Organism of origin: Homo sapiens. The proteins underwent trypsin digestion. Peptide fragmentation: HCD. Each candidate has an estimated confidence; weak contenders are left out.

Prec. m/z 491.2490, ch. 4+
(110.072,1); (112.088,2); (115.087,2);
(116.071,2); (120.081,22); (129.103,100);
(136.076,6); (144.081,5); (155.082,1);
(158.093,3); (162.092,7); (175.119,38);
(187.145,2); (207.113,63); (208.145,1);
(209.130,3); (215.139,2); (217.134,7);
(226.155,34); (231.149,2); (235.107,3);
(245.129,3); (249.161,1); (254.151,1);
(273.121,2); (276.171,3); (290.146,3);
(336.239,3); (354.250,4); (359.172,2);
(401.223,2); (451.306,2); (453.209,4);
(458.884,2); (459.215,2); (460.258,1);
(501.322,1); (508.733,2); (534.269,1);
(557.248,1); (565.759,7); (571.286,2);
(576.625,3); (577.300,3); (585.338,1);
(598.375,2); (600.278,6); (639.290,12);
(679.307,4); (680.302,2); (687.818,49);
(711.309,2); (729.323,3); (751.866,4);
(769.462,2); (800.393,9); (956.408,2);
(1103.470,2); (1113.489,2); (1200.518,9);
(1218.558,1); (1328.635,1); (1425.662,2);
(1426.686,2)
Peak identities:
  175.119 y1 +R
  290.146 y2 +D
  453.209 y3 +Y
  600.278 y4 +F
  729.323 y5 +E
  508.733 y7++ +MR
  565.759 y8++ +N
  639.290 y9++ +F
  687.818 y10++ +P
  458.884 y10+++
  751.866 y11++ +K
  800.393 y12++ +P
  576.625 y13+++ +K
  235.107 b2 +SF
  460.258 b4 +KP
  158.093 y1-NH3
  273.121 y2-NH3
  711.309 y5-H2O
  1113.489 y8-NH3
  557.248 y8-NH3++
  679.307 y10-NH3++
  207.113 a2
  217.134 internal PF-CO
  226.155 internal KP
  245.129 internal PF
  276.171 internal FK
  354.250 internal KPK
  359.172 internal PFN
  451.306 internal KPKP
  501.322 internal FKPK
  112.088 imm R-NH3
  120.081 imm F
  136.076 imm Y
  459.215 y10+++ iso1
Assignment: SFKPKPFNMREFYDR
Est. probability: 99%
Runners-up: nothing close
PTMs: none | Theoretical neutral mass: 1960.9618 Da | Precursor error: +2.6 ppm | Protein's organism: Homo sapiens | Precursor neutral mass: 1960.967 Da